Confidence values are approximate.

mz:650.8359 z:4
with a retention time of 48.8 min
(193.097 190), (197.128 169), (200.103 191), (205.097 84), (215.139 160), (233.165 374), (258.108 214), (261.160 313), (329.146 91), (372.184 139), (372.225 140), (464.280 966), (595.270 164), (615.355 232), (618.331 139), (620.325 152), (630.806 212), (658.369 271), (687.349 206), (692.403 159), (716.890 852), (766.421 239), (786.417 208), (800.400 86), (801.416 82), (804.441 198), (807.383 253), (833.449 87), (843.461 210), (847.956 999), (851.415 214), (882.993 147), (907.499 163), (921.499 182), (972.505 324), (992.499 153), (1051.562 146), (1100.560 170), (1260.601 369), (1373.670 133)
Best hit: TAQAVFPAIAQEIC[+57.0215]QEEVSRPAGK
Match probability: 0.90
Theoretical neutral mass: 2599.3064 Da | Matched intensity: 31% | Bonds covered: 11 of 23 | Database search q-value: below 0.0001 | Source protein: Cell division control protein 6 homolog (CDC6, Q99741)
Peaks accounted for:
- 372.225: y4
- 615.355: y6
- 843.461: y8
- 972.505: y9
- 1100.560: y10
- 1260.601: y11
- 630.806: y11(2+)
- 1373.670: y12
- 687.349: y12(2+)
- 851.415: y15(2+)
- 372.184: b4
- 618.331: b6
- 786.417: b8
- 807.383: y14-17(2+)
- 329.146: int(AQE)

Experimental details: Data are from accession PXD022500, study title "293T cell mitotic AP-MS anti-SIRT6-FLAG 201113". Organism: Homo sapiens. Conditions of this sample: strain: HEK293T; material: cells; treatment: paclitaxel (mitotic arrest); time: mitosis; medium: DMEM with 10% fetal bovine serum; extract: anti-FLAG immunoprecipitation, in-gel digest. Protease used: trypsin. Spectra from Q Exactive HF, fragmentation method HCD.